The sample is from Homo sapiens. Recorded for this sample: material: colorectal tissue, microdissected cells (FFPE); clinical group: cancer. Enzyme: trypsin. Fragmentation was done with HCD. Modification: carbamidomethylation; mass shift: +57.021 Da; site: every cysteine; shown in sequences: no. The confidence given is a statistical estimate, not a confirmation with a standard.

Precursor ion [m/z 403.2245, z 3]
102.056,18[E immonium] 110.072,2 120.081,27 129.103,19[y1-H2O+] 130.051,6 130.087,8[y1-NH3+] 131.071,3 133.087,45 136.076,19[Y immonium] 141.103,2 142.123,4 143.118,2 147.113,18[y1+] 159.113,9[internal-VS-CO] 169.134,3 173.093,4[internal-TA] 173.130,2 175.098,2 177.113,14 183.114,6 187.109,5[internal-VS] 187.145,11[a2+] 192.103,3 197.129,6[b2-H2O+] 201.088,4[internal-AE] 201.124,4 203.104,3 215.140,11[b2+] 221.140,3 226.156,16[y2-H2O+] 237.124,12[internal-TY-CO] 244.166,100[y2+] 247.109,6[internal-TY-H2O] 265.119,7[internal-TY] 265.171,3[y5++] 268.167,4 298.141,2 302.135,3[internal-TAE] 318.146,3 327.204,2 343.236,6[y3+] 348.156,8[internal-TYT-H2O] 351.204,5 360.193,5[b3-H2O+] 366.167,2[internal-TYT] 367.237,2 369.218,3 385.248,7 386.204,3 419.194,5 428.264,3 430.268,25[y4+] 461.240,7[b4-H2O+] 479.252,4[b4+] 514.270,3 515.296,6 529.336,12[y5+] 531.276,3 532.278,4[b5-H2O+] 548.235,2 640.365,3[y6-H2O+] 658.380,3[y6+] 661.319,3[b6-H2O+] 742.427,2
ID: LTYTAEVSVPK [0.99]
Mass error: +1.7 ppm
Bonds covered: 8 of 10
Source protein: Leukotriene A-4 hydrolase (LTA4H, P09960)
Position in protein: 155-165
Taxon: Homo sapiens
Precursor neutral mass: 1206.652 Da